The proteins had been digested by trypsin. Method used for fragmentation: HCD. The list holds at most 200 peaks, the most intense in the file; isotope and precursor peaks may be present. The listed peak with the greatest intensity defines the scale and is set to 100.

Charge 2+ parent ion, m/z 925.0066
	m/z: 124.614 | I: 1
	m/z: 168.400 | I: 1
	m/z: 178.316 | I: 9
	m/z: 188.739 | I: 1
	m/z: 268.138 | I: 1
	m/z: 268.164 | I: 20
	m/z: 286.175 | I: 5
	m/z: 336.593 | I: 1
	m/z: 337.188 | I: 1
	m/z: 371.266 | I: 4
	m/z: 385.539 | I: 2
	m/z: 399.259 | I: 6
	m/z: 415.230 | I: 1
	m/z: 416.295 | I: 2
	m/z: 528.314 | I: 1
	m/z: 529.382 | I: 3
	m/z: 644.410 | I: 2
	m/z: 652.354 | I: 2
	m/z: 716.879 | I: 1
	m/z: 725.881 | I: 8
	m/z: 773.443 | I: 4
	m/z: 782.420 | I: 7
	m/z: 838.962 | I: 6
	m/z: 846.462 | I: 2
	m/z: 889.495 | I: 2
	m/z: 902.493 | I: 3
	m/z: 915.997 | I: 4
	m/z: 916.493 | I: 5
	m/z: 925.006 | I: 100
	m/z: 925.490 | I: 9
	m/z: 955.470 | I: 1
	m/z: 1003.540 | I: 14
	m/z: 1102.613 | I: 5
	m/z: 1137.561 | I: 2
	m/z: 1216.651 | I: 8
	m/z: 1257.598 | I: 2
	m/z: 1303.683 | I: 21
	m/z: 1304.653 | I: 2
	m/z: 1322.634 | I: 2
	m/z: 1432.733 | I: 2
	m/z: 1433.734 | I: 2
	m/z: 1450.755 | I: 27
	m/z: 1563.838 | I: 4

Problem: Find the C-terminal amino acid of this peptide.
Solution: Residue: lysine (K).

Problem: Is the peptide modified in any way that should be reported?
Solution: Modifications to report: none.

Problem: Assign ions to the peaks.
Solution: 268.164 b3-H2O | 286.175 b3 | 371.266 a4 | 399.259 b4 | 416.295 y3 | 528.314 b5-H2O | 529.382 y4 | 644.410 y5 | 652.354 y11²⁺ | 716.879 y12-H2O²⁺ | 725.881 y12²⁺ | 773.443 y6 | 782.420 y13²⁺ | 838.962 y14²⁺ | 846.462 b8 | 889.495 y15²⁺ | 902.493 y7 | 915.997 precursor-H2O²⁺ | 916.493 precursor-NH3²⁺ | 925.006 precursor²⁺ | 1003.540 y8 | 1102.613 y9 | 1216.651 y10 | 1303.683 y11 | 1432.733 y12-H2O | 1433.734 b13 | 1450.755 y12 | 1563.838 y13

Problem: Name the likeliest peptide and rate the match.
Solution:
1. ATLIFSNVTEEDILRK: 0.99

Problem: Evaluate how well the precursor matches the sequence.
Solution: A theoretical m/z of 925.0069 puts the error at -0.3 ppm.